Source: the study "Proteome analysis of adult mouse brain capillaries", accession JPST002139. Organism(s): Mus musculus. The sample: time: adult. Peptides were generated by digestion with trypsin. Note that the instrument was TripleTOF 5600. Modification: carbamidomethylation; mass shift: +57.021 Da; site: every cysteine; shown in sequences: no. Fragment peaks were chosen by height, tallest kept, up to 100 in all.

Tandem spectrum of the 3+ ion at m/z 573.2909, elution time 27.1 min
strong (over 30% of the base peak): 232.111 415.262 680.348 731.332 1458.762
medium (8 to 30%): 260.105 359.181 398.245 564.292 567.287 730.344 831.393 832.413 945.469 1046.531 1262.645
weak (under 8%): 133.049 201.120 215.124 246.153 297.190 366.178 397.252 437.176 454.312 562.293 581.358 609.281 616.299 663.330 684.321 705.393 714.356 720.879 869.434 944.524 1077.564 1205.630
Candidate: CVVPGQAHAQVTWHK 90%
Modifications: only the fixed ones
Formula: C76H116N24O20S
Share of listed intensity explained: 53%
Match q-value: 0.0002
Protein match: Basement membrane-specific heparan sulfate proteoglycan core protein (Hspg2, Q05793)
Taxon: Mus musculus
Precursor neutral mass: 1716.851 Da
Matched peaks:
y9	1077.564
y10	1205.630
y11	1262.645
y12^2	680.348
y13	1458.762
b2	260.105
b3	359.181
y13-18^2	720.879
b8-18	831.393
b12-17^2	616.299
a2	232.111
precursor-18^3	567.287